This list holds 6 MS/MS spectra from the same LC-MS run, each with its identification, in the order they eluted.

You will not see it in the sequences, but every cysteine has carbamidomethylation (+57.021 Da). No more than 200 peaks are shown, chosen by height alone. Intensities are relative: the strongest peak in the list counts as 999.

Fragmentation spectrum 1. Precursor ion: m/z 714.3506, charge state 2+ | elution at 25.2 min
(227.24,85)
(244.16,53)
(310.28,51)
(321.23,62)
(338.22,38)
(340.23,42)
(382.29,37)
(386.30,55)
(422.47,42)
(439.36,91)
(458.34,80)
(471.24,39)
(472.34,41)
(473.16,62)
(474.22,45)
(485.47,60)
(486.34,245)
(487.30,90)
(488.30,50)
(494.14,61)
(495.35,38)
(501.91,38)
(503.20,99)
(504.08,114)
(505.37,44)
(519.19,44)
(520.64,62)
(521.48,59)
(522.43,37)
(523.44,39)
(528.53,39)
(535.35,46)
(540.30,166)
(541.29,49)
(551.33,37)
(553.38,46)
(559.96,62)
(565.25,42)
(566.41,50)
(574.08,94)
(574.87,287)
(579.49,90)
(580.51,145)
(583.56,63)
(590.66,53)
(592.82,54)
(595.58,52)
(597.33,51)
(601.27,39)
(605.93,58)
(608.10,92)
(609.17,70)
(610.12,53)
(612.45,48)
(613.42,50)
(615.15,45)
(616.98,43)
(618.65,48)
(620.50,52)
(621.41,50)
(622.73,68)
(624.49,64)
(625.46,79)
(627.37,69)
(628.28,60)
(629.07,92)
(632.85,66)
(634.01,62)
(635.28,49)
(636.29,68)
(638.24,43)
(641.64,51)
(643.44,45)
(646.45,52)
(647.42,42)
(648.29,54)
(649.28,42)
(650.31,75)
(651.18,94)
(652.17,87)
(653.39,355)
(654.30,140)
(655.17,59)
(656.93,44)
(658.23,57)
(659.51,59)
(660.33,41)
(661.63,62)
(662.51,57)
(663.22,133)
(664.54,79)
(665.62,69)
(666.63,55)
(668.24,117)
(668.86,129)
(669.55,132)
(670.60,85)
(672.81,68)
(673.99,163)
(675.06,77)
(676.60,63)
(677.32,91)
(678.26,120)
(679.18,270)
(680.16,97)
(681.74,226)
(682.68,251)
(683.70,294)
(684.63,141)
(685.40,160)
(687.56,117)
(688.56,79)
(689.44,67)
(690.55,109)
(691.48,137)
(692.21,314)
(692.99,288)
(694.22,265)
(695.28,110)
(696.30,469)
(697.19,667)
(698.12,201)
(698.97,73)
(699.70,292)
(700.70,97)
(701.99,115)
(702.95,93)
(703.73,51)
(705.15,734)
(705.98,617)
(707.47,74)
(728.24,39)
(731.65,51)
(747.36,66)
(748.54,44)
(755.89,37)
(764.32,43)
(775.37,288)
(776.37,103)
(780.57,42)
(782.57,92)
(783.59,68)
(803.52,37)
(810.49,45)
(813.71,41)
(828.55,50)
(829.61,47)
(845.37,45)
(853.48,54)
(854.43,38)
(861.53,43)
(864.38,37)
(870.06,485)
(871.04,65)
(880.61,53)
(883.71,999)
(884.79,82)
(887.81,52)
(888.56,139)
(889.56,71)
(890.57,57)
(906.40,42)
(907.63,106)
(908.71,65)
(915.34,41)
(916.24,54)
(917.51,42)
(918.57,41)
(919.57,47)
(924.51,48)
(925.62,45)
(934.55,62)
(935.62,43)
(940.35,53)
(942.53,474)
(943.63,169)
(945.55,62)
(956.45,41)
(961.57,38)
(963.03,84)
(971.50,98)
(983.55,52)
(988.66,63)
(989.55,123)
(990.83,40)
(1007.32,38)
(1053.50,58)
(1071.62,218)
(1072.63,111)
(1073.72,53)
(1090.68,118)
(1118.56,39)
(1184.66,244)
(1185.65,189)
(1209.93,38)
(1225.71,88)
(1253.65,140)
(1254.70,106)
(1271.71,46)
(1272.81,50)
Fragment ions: 338.22 y2 +YR, 439.36 y3 +T, 540.30 y4 +T, 653.39 y5 +I, 782.57 y6 +E, 942.53 y7 +C, 1071.62 y8 +E, 1184.66 y9 +L, 244.16 b2 +SR, 486.34 b4 +LE, 646.45 b5 +C, 775.37 b6 +E, 888.56 b7 +I, 989.55 b8 +T, 1090.68 b9 +T, 1253.65 b10 +Y, 321.23 y2-NH3, 924.51 y7-H2O, 1053.50 y8-H2O, 227.24 b2-NH3, 340.23 b3-NH3, 971.50 b8-H2O, 458.34 a4, 705.15 p-H2O++, 487.30 b4 M+1, 541.29 y4 M+1, 654.30 y5 M+1, 776.37 b6 M+1, 889.56 b7 M+1, 943.63 y7 M+1, 1072.63 y8 M+1, 1185.65 y9 M+1, 1254.70 b10 M+1
Sequence: SRLECEITTYR (confident)
Mass error: -0.6 ppm; Cleavages seen: 9 of 10; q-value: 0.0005; Precursor neutral mass: 1426.687 Da

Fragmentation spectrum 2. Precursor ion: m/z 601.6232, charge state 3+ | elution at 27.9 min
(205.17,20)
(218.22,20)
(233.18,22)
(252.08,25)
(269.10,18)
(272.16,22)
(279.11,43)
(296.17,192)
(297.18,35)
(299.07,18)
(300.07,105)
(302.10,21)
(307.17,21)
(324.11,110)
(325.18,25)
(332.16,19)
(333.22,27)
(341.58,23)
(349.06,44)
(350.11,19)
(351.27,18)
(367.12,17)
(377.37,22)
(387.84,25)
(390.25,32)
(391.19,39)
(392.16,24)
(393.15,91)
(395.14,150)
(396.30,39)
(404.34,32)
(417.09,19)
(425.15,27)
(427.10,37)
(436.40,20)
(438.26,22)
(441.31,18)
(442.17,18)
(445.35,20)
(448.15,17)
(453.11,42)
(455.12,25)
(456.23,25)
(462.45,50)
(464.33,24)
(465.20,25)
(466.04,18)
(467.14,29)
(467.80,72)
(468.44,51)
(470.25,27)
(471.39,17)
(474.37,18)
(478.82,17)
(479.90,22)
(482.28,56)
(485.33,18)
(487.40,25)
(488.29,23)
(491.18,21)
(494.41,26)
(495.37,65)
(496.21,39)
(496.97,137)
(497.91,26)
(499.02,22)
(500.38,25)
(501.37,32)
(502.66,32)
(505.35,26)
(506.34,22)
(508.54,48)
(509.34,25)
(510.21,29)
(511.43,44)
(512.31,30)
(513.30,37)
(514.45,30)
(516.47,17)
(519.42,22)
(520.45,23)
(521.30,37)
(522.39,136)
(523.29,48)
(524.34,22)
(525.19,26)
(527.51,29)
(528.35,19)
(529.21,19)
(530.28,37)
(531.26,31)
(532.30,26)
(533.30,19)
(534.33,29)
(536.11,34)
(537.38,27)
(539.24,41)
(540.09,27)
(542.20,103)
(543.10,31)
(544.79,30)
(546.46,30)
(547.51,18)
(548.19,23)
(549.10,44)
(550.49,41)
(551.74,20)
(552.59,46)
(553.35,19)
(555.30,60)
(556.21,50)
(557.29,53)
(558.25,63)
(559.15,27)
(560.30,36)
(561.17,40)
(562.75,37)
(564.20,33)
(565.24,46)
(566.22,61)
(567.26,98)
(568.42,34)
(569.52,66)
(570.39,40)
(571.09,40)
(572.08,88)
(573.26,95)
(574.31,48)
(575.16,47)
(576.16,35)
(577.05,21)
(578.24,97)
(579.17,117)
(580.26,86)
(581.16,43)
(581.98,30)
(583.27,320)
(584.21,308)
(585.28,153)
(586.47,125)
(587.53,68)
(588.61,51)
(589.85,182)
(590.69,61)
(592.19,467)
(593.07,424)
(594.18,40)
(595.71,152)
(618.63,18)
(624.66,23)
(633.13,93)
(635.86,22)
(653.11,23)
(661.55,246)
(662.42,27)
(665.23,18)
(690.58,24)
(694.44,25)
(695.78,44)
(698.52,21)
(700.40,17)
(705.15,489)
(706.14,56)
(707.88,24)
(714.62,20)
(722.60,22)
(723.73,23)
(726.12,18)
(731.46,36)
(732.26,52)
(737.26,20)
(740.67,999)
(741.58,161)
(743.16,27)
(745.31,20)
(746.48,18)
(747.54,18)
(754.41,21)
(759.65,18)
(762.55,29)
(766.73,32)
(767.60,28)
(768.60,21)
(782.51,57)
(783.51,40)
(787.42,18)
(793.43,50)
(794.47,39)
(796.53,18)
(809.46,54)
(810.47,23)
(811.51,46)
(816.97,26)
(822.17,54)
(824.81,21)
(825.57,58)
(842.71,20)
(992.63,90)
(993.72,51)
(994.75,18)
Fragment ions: 992.63 y8, 496.97 y8++, 633.13 y11++ +GSQ, 661.55 y12++ +G, 705.15 y13++ +S, 740.67 y14++ +A, 324.11 b2 +CY, 395.14 b3 +A, 539.24 b5 +SG, 578.24 b6-H2O, 296.17 a2, 396.30 b3 M+1, 993.72 y8 M+1
Sequence: CYASGGSQPLSYKWAK (confident)
Mass error: +1.1 ppm; Cleavages seen: 5 of 15; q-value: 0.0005; Precursor neutral mass: 1801.848 Da

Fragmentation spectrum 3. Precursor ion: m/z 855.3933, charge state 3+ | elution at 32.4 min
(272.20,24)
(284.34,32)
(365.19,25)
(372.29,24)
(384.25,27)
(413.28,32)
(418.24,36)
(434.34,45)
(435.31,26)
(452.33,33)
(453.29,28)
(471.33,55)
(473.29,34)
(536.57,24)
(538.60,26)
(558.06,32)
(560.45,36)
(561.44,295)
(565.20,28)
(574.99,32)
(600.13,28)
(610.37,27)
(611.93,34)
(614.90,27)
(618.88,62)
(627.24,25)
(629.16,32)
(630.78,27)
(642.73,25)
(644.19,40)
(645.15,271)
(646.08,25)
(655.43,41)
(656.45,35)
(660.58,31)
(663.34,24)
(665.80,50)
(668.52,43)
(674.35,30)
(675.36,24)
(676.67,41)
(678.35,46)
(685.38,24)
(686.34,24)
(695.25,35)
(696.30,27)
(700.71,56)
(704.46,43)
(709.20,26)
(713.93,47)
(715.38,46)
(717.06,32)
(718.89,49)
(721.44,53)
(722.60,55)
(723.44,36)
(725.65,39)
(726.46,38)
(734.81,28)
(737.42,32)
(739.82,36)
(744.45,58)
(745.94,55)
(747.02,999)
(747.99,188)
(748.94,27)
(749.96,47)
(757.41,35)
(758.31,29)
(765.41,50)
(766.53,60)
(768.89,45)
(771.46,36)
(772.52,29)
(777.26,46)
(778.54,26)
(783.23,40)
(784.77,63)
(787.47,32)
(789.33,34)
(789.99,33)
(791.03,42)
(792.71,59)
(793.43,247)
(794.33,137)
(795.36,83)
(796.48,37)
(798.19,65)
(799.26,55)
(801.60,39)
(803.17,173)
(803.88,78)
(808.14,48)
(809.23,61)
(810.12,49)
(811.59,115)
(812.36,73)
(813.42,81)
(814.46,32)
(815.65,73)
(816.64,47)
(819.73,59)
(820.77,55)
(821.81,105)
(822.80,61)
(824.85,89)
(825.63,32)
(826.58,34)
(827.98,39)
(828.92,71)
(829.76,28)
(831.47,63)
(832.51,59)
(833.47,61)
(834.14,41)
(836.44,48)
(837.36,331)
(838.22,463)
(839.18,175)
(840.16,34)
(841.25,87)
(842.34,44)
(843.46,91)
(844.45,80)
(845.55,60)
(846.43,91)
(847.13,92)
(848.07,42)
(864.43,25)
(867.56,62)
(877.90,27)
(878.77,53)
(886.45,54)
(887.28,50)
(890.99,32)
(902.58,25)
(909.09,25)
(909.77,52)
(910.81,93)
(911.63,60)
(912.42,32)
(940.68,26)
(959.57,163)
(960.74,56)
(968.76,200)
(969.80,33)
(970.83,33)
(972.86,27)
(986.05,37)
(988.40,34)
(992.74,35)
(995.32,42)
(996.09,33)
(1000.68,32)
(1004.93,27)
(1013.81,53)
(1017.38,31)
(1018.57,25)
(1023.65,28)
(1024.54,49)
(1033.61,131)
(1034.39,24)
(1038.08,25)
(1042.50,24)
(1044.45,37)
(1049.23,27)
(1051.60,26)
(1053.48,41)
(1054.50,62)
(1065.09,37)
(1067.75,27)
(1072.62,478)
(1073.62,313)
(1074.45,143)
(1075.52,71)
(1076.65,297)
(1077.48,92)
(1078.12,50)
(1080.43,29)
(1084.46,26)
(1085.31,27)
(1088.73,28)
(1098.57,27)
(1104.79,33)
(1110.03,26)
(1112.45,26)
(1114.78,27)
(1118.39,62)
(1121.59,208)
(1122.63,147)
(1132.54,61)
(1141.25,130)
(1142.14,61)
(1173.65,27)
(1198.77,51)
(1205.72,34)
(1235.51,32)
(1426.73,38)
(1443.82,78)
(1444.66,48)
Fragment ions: 793.43 y7, 864.43 y8 +A, 1121.59 y10 +PC, 561.44 y10++, 747.02 y13++ +PCN, 910.81 y16++ +SKL, 968.76 y17++ +D, 1076.65 y19++ +SE, 1141.25 y20++ +E, 284.34 b3 +GLL, 413.28 b4 +E, 744.45 b7 +SED, 831.47 b8 +S, 959.57 b9 +K, 1072.62 b10 +L, 1443.82 b13 +PCN, 846.43 y8-H2O, 813.42 b8-H2O, 794.33 y7 M+1, 814.46 b8-H2O M+1, 960.74 b9 M+1, 1073.62 b10 M+1, 1122.63 y10 M+1, 1444.66 b13 M+1
Sequence: GLLESEDSKLPCNPCAPDYSPSK (confident)
Mass error: +0.4 ppm; Cleavages seen: 10 of 22; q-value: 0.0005; Precursor neutral mass: 2563.158 Da

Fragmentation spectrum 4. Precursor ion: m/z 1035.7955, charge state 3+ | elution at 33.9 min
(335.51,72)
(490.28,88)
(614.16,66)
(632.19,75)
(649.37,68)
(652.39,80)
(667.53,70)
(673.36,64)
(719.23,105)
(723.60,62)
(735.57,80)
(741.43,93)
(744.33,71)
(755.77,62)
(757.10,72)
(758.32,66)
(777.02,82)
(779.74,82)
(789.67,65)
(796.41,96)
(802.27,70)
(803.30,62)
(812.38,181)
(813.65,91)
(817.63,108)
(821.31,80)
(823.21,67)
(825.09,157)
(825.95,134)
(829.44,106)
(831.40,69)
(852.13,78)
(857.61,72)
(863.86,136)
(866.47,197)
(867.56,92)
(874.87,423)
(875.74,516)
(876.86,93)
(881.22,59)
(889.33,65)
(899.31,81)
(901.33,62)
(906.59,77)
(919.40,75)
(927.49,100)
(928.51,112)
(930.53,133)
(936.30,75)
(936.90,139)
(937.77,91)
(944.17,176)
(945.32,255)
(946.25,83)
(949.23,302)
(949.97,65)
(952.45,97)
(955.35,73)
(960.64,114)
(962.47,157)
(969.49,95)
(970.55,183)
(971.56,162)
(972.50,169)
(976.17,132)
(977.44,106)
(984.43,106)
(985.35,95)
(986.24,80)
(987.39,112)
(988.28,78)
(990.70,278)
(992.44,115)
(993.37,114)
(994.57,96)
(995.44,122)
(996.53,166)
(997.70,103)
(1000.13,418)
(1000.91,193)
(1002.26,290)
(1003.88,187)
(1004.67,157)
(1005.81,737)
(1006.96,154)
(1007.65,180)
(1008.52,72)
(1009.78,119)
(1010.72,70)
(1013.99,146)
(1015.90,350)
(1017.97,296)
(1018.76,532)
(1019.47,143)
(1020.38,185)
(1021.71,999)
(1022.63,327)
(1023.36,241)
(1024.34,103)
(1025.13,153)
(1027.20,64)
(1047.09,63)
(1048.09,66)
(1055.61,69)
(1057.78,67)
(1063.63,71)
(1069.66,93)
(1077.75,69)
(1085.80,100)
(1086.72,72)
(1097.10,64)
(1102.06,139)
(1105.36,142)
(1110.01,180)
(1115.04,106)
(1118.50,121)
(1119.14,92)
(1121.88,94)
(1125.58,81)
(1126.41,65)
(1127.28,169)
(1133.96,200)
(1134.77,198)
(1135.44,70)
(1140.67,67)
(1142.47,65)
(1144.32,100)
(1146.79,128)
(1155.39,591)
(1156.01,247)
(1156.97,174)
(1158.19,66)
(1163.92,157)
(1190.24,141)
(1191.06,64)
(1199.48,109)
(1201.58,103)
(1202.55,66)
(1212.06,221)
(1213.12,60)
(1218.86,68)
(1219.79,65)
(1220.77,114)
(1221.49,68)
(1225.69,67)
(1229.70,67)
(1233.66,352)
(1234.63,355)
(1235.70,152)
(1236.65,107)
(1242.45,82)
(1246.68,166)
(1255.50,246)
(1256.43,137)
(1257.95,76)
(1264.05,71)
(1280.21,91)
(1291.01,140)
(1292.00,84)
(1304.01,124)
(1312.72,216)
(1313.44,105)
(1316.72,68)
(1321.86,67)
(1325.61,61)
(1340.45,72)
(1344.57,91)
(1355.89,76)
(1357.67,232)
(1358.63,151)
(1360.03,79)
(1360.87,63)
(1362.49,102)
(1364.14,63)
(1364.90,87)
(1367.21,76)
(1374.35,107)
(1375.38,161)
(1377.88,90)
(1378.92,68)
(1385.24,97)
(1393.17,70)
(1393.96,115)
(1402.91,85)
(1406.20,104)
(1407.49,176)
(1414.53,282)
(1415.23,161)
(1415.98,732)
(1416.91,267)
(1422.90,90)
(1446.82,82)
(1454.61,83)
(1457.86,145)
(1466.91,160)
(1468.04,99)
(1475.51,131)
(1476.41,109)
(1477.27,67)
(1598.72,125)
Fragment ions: 829.44 y7, 987.39 y9 +SA, 1246.68 y11 +CV, 874.87 y16++, 1201.58 b11, 1357.67 b12 +R, 1454.61 b13 +P, 813.65 b15++ +GN, 930.53 b17++ +FS, 1374.35 b25++, 949.23 y26+++ or b26+++, 1422.90 y26++ or b26++, 988.28 y9 M+1, 1202.55 b11 M+1, 1358.63 b12 M+1
Sequence: TCGFNSIGCGFRPGNFSCVSACGPRPSR (fairly confident)
Mass error: +2.0 ppm; Cleavages seen: 8 of 27; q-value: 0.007; Precursor neutral mass: 3104.365 Da

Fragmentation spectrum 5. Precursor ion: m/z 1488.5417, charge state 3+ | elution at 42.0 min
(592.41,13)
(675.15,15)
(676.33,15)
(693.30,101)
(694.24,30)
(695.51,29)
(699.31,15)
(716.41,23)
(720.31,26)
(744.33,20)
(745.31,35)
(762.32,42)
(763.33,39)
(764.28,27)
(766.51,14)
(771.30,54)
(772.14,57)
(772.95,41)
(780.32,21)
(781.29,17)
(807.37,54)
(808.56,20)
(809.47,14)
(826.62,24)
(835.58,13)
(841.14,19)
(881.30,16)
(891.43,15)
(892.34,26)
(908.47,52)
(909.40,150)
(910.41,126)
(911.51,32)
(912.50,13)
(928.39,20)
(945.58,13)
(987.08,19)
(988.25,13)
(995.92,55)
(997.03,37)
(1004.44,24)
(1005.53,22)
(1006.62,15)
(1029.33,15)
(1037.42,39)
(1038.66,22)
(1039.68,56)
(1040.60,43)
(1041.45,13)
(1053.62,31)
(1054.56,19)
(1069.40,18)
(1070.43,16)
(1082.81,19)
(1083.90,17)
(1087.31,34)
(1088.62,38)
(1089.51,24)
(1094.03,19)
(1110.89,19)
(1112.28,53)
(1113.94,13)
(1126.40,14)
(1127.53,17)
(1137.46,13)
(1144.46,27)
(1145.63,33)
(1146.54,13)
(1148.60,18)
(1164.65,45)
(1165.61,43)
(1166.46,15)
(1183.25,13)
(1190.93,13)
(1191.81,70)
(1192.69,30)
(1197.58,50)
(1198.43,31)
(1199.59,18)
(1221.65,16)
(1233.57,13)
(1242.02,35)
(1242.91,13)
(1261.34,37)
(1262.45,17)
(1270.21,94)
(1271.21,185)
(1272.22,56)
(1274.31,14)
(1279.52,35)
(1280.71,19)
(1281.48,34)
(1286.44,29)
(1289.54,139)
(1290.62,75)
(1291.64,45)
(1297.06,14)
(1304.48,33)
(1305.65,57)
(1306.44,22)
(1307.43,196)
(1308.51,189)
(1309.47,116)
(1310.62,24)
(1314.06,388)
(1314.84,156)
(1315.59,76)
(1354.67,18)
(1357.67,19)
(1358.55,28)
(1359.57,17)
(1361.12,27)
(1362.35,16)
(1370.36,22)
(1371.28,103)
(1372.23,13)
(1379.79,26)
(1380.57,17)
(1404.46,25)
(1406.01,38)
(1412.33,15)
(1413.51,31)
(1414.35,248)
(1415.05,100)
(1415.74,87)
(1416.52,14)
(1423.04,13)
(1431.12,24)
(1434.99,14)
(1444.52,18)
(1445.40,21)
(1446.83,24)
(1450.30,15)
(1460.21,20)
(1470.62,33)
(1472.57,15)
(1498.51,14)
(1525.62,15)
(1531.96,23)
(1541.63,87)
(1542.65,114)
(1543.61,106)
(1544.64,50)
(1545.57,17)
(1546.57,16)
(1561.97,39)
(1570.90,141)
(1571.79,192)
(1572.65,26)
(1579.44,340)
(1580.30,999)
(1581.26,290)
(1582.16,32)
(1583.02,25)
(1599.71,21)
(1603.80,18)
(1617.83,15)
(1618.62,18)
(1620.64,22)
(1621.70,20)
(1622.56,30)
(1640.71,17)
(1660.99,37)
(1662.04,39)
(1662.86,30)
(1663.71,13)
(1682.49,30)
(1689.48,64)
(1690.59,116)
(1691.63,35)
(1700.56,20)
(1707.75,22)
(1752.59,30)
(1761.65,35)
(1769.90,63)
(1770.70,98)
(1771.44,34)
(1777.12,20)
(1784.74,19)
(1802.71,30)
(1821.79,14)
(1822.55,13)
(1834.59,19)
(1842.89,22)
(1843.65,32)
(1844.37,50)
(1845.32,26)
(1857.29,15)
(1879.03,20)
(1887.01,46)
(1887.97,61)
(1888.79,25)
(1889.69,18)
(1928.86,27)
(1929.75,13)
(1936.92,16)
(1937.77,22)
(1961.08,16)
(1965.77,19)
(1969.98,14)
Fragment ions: 720.31 y5, 807.37 y6 +S, 908.47 y7 +T, 1037.42 y8 +E, 1197.58 y9 +C, 1541.63 y12 +PSC, 1270.21 y21++, 1579.44 y27++, 1842.89 y31++, 693.30 b5, 780.32 b6 +S, 1087.31 b8 +FC, 1144.46 b9 +G, 1307.43 b10 +Y, 909.40 b7-H2O, 1289.54 b10-H2O, 694.24 b5 M+1, 808.56 y6 M+1, 1198.43 y9 M+1, 1290.62 b10-H2O M+1, 1308.51 b10 M+1
Sequence: (+42.01)-TCCQTSFCGYPSFSISGTCGSSCCQPSCCETSCCQPR (fairly confident)
Mass error: +0.5 ppm; Cleavages seen: 12 of 36; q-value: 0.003; Precursor neutral mass: 4462.603 Da

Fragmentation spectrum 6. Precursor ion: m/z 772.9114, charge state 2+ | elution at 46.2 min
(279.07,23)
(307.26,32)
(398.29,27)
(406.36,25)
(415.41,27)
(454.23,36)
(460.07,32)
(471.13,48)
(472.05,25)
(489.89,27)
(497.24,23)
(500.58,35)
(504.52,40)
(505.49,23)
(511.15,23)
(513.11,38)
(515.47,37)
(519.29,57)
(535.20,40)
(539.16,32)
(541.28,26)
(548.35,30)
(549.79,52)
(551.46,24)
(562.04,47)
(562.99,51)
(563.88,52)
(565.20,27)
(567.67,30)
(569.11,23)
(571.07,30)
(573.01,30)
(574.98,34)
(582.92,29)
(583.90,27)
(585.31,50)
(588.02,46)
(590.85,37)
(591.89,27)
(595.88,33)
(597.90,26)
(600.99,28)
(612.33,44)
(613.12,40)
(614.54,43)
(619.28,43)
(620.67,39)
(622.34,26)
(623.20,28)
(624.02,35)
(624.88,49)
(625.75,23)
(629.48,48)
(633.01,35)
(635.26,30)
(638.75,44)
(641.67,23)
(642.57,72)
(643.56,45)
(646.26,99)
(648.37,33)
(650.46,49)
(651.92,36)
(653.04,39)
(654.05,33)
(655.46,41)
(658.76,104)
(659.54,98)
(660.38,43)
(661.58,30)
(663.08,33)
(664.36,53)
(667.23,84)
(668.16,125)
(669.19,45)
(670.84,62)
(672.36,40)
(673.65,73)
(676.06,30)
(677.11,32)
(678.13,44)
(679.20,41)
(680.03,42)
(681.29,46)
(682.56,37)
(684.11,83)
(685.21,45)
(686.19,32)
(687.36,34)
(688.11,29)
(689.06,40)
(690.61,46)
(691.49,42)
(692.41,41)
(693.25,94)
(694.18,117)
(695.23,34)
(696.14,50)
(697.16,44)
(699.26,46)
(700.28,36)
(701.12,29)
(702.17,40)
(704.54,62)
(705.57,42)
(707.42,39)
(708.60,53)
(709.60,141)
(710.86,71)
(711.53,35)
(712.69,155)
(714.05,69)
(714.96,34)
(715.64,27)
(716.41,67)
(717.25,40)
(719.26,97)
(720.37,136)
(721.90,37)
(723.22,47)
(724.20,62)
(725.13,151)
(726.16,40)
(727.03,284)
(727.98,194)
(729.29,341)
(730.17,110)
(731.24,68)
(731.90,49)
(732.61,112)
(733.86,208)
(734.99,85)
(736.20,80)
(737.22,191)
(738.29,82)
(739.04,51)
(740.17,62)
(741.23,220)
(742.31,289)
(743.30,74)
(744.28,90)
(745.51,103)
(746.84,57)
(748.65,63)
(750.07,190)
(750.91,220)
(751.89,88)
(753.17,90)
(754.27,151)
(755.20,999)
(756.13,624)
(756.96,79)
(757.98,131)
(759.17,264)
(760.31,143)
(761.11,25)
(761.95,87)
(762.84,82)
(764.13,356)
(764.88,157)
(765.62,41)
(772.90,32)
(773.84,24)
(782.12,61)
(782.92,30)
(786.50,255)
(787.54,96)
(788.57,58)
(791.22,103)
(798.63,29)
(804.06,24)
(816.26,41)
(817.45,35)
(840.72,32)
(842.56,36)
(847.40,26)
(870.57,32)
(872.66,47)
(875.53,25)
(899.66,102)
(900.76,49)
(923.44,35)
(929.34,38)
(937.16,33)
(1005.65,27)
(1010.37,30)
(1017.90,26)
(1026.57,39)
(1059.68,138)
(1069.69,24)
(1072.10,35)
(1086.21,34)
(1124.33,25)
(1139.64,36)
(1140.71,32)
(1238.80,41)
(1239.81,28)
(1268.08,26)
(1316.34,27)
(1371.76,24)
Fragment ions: 519.29 y4, 729.29 y6 +PL, 786.50 y7 +G, 899.66 y8 +I, 658.76 y12++, 646.26 b6, 759.17 b7 +I, 816.26 b8 +G, 741.23 b7-H2O, 764.13 p-H2O++, 730.17 y6 M+1, 760.31 b7 M+1, 787.54 y7 M+1, 900.76 y8 M+1
Sequence: DICSGLIGPLLVCK (fairly confident)
Mass error: -1.3 ppm; Cleavages seen: 5 of 13; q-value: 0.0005; Precursor neutral mass: 1543.808 Da

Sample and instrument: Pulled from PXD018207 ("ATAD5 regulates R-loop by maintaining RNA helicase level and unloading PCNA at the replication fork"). The sample analysed here came from Homo sapiens. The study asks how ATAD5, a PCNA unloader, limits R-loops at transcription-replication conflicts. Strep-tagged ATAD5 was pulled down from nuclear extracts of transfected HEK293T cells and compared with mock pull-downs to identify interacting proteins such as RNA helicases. HEK293T nuclear extracts, Strep-Tactin pull-down of Strep-tagII-ATAD5, desthiobiotin elution, SDS-PAGE, in-gel trypsin digestion; EASY-nLC 1200 with PepMap C18 column, Orbitrap Fusion Lumos MS/MS. Sample details: strain: HEK293T; material: nuclear extract; extract: Strep-Tactin pull-down. Enzyme used for proteolysis: trypsin. MS/MS on Orbitrap Fusion Lumos, fragmentation by CID. Low-resolution MS/MS; allow 0.5 m/z on fragment masses.